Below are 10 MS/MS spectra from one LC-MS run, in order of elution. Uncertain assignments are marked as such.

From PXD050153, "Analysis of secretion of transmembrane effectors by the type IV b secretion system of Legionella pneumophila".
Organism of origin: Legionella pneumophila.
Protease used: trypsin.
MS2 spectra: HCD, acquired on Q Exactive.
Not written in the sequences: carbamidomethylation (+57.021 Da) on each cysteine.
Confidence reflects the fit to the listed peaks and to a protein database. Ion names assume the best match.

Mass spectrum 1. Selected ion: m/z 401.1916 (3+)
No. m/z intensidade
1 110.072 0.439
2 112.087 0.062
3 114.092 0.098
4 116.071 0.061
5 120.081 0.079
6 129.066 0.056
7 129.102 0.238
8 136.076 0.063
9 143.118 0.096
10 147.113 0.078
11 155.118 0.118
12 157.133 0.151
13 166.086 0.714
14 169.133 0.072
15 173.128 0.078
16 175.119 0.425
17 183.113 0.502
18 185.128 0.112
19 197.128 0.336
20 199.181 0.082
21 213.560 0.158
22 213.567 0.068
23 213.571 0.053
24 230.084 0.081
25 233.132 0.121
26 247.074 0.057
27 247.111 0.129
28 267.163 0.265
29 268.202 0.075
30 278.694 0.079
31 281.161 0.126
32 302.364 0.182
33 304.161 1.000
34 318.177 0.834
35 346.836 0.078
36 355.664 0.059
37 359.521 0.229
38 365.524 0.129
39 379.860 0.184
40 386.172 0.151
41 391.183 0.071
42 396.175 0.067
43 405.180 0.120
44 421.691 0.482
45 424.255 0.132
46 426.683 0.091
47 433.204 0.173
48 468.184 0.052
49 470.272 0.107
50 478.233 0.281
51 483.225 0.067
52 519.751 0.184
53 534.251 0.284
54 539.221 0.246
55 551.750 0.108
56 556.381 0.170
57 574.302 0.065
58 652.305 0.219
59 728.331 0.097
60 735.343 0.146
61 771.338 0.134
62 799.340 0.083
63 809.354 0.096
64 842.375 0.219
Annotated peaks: nothing assigned
Likeliest peptide: none found

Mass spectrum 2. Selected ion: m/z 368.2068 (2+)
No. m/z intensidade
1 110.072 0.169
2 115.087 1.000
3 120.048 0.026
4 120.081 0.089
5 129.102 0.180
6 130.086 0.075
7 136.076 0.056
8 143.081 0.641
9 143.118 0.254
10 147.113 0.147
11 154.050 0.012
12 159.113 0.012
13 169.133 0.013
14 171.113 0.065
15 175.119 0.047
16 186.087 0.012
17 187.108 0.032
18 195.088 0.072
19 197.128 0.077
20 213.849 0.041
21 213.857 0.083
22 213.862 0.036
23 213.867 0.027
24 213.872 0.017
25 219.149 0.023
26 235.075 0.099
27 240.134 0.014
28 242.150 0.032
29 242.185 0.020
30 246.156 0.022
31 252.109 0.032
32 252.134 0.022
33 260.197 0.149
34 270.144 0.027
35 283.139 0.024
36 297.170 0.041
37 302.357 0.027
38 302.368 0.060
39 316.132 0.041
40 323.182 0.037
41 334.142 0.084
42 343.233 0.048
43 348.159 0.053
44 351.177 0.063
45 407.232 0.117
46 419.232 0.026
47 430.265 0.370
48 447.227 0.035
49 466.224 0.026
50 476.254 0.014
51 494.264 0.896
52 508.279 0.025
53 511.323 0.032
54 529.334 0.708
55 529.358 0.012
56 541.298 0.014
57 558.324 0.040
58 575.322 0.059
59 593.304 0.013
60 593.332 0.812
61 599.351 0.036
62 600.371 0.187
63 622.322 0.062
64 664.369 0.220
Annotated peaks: 147.11 (y1 +K) | 260.20 (y2 +L) | 407.23 (y3 +M(+15.99)) | 494.26 (y4 +S) | 593.33 (y5 +V) | 297.17 (y5^2) | 664.37 (y6 +A) | 143.08 (b2 +AA) | 242.15 (b3 +V) | 129.10 (y1-H2O) | 130.09 (y1-NH3) | 242.19 (y2-H2O) | 343.23 (y3-CH4SO) | 430.27 (y4-CH4SO) | 476.25 (y4-H2O) | 529.33 (y5-CH4SO) | 575.32 (y5-H2O) | 600.37 (y6-CH4SO) | 115.09 (a2) | 143.12 (int. AV-CO) | 159.11 (int. VS-CO) | 171.11 (int. AV) | 187.11 (int. VS) | 235.08 (int. SM(+15.99)) | 316.13 (int. VSM(+15.99)-H2O) | 334.14 (int. VSM(+15.99)) | 348.16 (int. SM(+15.99)L) | 447.23 (int. VSM(+15.99)L)
Likeliest peptide: AAVSM(+15.99)LK
Probability: 0.99
Could also be: none found
Theoretical neutral mass: 734.3997 Da | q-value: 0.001 | Stretches of unproven order: none

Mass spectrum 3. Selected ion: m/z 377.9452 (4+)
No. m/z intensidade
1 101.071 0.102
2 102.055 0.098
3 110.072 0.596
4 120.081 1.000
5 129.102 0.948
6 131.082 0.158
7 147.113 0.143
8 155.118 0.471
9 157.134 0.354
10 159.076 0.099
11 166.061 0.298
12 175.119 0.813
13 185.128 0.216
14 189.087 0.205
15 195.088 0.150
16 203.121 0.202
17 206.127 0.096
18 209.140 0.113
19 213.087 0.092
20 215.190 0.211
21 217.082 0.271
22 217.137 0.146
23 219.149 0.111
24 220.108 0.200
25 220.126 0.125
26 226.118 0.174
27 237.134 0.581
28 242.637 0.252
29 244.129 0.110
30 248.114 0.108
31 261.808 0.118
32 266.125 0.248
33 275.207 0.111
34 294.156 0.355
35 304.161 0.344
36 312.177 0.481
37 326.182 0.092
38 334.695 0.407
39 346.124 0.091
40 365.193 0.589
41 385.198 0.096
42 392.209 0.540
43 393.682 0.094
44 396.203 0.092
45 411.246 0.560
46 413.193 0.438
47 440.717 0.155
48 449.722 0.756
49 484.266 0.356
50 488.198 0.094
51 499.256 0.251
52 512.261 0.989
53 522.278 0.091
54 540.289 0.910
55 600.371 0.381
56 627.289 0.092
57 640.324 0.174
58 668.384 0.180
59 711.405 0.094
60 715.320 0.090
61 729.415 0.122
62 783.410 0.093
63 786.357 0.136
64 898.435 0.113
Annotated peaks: 175.12 (y1 +R) | 312.18 (y2 +H) | 411.25 (y3 +V) | 206.13 (y3^2) | 540.29 (y4 +E) | 668.38 (y5 +K) | 334.70 (y5^2) | 783.41 (y6 +D) | 392.21 (y6^2) | 261.81 (y6^3) | 898.44 (y7 +D) | 449.72 (y7^2) | 499.26 (y8^2 +V) | 237.13 (b2 +VH) | 294.16 (b3 +G) | 365.19 (b4 +A) | 512.26 (b5 +F) | 522.28 (y4-H2O) | 326.18 (y5-NH3^2) | 440.72 (y7-H2O^2) | 209.14 (a2) | 484.27 (a5) | 195.09 (int. HG) | 244.13 (int. DK) | 266.13 (int. HGA) | 413.19 (int. HGAF) | 488.20 (int. DDKE) | 102.06 (Imm-E) | 110.07 (Imm-H) | 120.08 (Imm-F)
Likeliest peptide: VHGAFVDDKEVHR
Probability: 0.99
Could also be: none found
Theoretical neutral mass: 1507.7532 Da | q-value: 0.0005 | Stretches of unproven order: V1-H2

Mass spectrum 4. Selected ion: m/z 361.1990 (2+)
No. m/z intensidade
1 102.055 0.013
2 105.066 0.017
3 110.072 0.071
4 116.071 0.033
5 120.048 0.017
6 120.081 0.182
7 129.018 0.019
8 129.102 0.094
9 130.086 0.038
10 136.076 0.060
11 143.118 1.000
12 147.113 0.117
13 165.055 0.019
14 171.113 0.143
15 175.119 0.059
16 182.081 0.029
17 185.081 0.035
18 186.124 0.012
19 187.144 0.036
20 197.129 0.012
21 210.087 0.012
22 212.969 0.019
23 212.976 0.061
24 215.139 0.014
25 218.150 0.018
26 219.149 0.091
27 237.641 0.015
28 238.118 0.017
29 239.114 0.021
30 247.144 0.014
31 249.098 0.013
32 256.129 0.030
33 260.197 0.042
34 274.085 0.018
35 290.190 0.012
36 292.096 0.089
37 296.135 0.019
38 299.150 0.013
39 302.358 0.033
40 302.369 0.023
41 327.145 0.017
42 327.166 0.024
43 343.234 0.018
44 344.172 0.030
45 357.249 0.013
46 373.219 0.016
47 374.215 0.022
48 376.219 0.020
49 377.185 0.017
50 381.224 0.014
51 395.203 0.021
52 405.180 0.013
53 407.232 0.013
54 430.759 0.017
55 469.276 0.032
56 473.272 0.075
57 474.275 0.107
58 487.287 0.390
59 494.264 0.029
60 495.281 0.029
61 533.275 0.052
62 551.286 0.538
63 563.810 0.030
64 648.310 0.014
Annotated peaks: 147.11 (y1 +K) | 260.20 (y2 +L) | 407.23 (y3 +M(+15.99)) | 494.26 (y4 +S) | 551.29 (y5 +G) | 171.11 (b2 +GL) | 129.10 (y1-H2O) | 130.09 (y1-NH3) | 343.23 (y3-CH4SO) | 487.29 (y5-CH4SO) | 533.28 (y5-H2O) | 143.12 (a2) | 274.09 (int. GSM(+15.99)-H2O) | 292.10 (int. GSM(+15.99)) | 405.18 (int. LGSM(+15.99))
Likeliest peptide: GLGSM(+15.99)LK
Probability: 0.85
Could also be: none found
Theoretical neutral mass: 720.3840 Da | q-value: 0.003 | Stretches of unproven order: G1-L2

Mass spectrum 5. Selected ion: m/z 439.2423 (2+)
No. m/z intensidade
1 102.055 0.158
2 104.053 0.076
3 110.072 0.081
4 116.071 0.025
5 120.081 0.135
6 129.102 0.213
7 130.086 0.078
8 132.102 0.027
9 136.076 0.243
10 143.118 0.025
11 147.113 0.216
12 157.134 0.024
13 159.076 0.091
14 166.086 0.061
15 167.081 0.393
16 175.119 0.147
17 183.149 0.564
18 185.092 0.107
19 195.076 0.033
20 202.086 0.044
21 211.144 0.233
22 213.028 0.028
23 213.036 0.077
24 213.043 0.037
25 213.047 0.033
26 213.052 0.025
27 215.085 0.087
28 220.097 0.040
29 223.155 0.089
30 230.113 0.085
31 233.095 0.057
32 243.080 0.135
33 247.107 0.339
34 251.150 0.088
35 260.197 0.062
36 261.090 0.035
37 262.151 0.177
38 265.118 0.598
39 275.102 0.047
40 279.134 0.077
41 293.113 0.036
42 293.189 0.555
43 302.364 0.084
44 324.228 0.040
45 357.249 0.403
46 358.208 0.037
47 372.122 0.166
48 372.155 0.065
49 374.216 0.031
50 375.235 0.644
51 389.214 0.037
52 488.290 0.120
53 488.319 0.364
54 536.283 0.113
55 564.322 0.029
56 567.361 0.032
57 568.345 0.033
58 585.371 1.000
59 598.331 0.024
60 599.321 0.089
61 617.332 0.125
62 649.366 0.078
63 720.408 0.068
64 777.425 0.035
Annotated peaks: 175.12 (y1 +R) | 262.15 (y2 +S) | 375.24 (y3 +L) | 488.32 (y4 +I) | 585.37 (y5 +P) | 293.19 (y5^2) | 293.11 (b2 +EY) | 358.21 (y3-NH3) | 567.36 (y5-H2O) | 568.35 (y5-NH3) | 275.10 (b2-H2O) | 372.16 (b3-H2O) | 102.06 (a1) | 265.12 (a2) | 183.15 (int. PI-CO) | 211.14 (int. PI) | 324.23 (int. PIL) | 136.08 (Imm-Y)
Likeliest peptide: EYPILSR
Probability: 0.90
Could also be: none found
Theoretical neutral mass: 876.4705 Da | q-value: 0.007 | Stretches of unproven order: E1-Y2

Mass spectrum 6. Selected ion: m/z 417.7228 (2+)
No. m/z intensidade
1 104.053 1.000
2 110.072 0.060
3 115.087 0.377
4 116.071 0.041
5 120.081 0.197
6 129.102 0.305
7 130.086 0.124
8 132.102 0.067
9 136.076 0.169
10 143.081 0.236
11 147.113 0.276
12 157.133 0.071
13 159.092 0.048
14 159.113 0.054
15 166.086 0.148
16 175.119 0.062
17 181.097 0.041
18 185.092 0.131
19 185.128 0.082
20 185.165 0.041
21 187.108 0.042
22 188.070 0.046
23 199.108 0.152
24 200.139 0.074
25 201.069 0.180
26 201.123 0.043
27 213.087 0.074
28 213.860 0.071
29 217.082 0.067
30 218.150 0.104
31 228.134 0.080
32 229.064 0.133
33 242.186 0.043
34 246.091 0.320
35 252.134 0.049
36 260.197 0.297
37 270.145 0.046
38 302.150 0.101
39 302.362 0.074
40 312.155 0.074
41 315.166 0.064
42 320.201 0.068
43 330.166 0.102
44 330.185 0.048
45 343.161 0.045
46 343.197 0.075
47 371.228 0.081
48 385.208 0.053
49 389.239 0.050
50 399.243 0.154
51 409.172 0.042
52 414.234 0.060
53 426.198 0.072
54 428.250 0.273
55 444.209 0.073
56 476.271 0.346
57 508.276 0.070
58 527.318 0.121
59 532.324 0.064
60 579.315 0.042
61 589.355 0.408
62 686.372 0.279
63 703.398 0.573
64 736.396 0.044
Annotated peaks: 147.11 (y1 +K) | 260.20 (y2 +L) | 389.24 (y3 +E) | 476.27 (y4 +S) | 589.36 (y5 +L) | 703.40 (y6 +N) | 246.09 (b2 +MN) | 129.10 (y1-H2O) | 130.09 (y1-NH3) | 242.19 (y2-H2O) | 371.23 (y3-H2O) | 686.37 (y6-NH3) | 343.20 (y6-H2O^2) | 229.06 (b2-NH3) | 200.14 (int. NL-CO) | 201.12 (int. LS) | 217.08 (int. SE) | 228.13 (int. NL) | 312.16 (int. LSE-H2O) | 315.17 (int. NLS) | 330.17 (int. LSE) | 444.21 (int. NLSE) | 104.05 (Imm-M)
Likeliest peptide: MNLSELK
Probability: 0.99
Could also be: none found
Theoretical neutral mass: 833.4317 Da | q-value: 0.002 | Stretches of unproven order: none

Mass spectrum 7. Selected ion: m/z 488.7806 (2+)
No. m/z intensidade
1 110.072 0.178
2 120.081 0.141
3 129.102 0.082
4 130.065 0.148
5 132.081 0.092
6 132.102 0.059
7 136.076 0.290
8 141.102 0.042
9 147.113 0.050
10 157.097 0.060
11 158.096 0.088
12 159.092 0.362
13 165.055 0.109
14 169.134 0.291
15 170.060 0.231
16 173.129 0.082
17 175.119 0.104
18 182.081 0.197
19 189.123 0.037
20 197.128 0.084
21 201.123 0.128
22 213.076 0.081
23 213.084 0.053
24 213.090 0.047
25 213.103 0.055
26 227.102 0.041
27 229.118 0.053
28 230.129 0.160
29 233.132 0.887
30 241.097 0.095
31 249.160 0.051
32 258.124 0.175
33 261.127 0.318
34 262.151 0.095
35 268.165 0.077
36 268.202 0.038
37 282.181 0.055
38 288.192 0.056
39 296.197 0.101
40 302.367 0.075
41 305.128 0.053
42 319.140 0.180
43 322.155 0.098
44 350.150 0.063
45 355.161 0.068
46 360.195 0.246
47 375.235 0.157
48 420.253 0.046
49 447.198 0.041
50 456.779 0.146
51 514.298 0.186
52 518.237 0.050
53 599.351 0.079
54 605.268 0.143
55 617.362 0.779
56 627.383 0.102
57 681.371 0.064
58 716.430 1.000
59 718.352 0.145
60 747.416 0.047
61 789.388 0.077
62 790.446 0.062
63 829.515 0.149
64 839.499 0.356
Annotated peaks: 175.12 (y1 +R) | 262.15 (y2 +S) | 375.24 (y3 +L) | 617.36 (y5 +EL) | 716.43 (y6 +V) | 829.52 (y7 +L) | 261.13 (b2 +M(+15.99)L) | 360.20 (b3 +V) | 599.35 (y5-H2O) | 197.13 (b2-CH4SO) | 296.20 (b3-CH4SO) | 233.13 (a2) | 456.78 (parent-CH4SO^2)
Likeliest peptide: M(+15.99)LVELLSR
Probability: 0.85
Could also be: none found
Theoretical neutral mass: 975.5423 Da | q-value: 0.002 | Stretches of unproven order: E4-L5

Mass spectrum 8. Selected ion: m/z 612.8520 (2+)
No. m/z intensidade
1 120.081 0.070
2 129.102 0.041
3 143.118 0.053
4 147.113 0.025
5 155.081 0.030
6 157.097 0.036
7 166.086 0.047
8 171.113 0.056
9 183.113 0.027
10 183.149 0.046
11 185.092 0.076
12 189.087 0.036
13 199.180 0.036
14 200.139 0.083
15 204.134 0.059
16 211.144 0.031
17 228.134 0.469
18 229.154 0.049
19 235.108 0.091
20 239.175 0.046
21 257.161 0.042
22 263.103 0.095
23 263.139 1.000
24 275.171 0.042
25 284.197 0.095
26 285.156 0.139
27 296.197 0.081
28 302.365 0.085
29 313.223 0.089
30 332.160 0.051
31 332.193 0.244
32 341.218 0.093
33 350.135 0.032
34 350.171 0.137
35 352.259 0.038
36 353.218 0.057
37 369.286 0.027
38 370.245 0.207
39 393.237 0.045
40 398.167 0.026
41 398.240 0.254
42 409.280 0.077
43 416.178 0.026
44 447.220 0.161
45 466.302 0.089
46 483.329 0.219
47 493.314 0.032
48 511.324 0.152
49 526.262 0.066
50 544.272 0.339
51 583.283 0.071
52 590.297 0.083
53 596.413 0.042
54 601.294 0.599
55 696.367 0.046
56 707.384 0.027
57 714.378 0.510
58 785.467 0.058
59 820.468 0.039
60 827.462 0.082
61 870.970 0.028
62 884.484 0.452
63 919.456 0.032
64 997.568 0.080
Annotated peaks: nothing assigned
Likeliest peptide: unidentified

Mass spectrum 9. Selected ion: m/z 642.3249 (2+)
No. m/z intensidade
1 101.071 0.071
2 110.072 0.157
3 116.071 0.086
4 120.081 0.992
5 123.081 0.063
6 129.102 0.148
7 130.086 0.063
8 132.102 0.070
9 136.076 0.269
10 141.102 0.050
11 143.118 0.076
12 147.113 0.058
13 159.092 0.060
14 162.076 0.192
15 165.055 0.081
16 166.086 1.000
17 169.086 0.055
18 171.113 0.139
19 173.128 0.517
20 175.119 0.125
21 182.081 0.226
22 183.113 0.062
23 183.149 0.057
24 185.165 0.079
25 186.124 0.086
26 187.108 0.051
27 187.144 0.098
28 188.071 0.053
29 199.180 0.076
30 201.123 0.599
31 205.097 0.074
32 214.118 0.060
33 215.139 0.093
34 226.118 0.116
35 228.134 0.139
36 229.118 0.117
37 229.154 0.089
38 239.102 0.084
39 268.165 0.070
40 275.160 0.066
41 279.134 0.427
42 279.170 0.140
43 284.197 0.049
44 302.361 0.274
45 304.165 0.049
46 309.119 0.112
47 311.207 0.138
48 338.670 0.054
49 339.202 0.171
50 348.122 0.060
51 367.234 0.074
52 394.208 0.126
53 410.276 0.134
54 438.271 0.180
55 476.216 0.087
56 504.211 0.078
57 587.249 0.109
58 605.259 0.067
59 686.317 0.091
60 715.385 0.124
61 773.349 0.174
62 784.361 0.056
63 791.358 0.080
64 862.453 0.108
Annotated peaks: nothing assigned
Likeliest peptide: unassigned

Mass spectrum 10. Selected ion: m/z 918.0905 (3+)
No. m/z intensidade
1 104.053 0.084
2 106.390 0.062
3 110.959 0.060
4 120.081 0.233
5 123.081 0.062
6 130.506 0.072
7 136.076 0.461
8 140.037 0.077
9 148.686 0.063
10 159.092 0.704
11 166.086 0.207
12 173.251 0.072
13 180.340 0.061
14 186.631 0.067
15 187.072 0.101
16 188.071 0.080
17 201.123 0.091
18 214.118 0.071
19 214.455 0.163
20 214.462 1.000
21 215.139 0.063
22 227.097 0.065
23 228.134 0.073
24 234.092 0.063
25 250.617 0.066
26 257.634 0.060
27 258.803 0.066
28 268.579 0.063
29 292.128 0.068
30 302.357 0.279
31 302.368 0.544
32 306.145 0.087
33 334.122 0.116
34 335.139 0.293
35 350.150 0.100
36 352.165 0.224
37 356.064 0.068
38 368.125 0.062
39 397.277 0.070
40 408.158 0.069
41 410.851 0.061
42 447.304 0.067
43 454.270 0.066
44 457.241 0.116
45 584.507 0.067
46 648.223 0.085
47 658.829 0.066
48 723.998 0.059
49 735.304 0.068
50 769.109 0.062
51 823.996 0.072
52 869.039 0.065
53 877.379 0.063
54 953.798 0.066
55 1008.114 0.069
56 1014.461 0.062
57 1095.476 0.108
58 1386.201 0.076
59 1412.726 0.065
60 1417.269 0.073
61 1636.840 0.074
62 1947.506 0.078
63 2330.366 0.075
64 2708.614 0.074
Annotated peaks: nothing assigned
Likeliest peptide: no peptide assigned